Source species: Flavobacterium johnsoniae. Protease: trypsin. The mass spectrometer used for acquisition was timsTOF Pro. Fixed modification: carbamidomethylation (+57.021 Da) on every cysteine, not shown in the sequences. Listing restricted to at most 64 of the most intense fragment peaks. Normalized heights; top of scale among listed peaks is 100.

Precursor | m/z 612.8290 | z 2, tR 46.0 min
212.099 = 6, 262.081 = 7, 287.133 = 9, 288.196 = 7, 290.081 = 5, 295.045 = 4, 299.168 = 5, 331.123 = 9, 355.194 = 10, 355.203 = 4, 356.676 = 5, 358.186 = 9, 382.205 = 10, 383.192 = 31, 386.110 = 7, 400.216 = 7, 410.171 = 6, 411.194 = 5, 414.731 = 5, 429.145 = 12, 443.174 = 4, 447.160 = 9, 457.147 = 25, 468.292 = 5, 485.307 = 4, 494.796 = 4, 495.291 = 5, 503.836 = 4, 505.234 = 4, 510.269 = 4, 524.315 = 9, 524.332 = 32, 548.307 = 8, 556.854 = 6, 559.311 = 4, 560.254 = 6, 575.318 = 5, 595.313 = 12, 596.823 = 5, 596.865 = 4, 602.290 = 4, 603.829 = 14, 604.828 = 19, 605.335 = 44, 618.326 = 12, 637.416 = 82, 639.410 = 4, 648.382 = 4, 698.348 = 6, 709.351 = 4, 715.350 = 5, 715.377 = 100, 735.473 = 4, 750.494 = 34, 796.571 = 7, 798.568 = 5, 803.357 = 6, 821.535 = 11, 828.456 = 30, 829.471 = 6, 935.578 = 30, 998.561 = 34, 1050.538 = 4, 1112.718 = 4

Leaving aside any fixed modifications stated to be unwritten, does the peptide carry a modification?
None.

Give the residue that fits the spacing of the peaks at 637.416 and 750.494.
Here the gap is 113.078, a match for leucine or isoleucine (L/I) with its residue mass of 113.084.

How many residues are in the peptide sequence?
A total of 10 residues.

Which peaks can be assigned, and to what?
{"b2": 290.081, "b3-H2O": 386.110, "b4-H2O": 457.147, "y8++": 468.292, "y4": 524.332, "y9++": 548.307, "p-H2O++": 603.829, "y5": 637.416, "y6": 750.494, "y7": 821.535, "y8": 935.578, "b9": 1050.538}

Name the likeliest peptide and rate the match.
1. ECNAIIHVLR, 99%

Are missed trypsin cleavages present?
No missed sites.

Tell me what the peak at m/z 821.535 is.
m/z 821.535 is y7: the last 7 residues (AIIHVLR), charge 1+.

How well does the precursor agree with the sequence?
The theoretical m/z is 612.8295, which gives an error of -0.8 ppm.

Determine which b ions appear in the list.
b2 and b9.